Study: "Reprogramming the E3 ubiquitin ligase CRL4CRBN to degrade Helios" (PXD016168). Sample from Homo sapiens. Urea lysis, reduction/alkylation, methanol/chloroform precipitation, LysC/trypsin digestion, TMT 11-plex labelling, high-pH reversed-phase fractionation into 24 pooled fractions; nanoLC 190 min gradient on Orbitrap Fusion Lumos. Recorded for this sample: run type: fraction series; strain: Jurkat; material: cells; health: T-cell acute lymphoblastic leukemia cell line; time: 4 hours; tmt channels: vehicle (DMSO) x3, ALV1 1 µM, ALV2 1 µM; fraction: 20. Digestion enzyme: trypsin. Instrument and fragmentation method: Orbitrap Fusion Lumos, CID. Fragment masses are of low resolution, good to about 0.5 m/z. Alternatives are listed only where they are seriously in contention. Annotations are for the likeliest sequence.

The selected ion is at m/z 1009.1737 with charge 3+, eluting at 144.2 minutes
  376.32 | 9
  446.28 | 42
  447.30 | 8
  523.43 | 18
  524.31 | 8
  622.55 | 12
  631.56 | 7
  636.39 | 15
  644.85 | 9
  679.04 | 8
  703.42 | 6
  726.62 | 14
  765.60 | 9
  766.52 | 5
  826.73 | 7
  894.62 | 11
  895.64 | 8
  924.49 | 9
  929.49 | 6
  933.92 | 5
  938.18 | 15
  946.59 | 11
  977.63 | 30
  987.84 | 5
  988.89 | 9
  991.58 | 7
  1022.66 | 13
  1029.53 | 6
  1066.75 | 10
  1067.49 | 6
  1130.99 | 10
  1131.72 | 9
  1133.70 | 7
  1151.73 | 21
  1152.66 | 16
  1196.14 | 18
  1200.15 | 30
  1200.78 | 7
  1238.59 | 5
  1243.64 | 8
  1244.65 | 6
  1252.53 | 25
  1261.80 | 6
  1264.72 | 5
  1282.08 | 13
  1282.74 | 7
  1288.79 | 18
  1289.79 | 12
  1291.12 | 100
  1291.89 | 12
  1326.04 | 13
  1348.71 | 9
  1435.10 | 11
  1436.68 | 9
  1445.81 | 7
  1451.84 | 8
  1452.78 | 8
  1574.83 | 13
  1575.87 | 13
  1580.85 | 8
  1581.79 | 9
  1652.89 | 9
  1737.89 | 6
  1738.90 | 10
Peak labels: 376.32 [y1], 523.43 [y2], 636.39 [y3], 765.60 [y4], 894.62 [y5], 1022.66 [y6], 1151.73 [y7], 1288.79 [y8], 644.85 [y8++], 1451.84 [y9], 726.62 [y9++], 1580.85 [y10], 826.73 [y11++], 1291.12 [y20++], 446.28 [b2], 703.42 [b5], 946.59 [b7], 1261.80 [b10], 631.56 [b10++], 1445.81 [b12], 1574.83 [b13], 1737.89 [b14], 938.18 [b15++], 1066.75 [b17++], 1130.99 [b18++], 1252.53 [b20++], 1326.04 [b21++], 1133.70 [y7-H2O], 1029.53 [b8-H2O], 679.04 [b11-H2O++], 447.30 [b2 iso1], 524.31 [y2 iso1], 766.52 [y4 iso1], 895.64 [y5 iso1], 1152.66 [y7 iso1], 1289.79 [y8 iso1], 1452.78 [y9 iso1], 1575.87 [b13 iso1], 1581.79 [y10 iso1]
Shortlist:
#1 [TMT6plex]-TN[Deamidated]GAENETLTLAEYHEQEEIFK[TMT6plex] [fairly confident]
Intensity explained: 68%